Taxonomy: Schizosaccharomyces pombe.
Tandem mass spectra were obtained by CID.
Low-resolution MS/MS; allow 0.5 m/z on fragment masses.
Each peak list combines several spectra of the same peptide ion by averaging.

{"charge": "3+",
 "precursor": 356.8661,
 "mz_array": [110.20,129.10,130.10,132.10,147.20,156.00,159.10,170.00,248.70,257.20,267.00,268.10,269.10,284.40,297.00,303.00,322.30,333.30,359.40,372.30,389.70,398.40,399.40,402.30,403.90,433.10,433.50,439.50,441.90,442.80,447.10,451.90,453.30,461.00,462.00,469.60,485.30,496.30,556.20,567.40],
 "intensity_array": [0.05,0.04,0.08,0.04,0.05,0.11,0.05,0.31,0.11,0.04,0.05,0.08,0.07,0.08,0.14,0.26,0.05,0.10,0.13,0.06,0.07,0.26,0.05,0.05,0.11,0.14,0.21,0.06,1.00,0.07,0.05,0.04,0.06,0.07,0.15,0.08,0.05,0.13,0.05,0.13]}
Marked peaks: 147.20 (y1+), 359.40 (y3+), 496.30 (y4+), 248.70 (y4++), 567.40 (y5+), 284.40 (y5++), 398.40 (y7++), 441.90 (y8++), 462.00 (b8++), 129.10 (y1-H2O+), 130.10 (y1-NH3+), 110.20 (imm H)
Top hit: WSDLAHLVK (almost certain)
Modified residues: none
Monoisotopic mass: 1067.5764 Da
Cleavages seen: 6 of 8
Taxon: Schizosaccharomyces pombe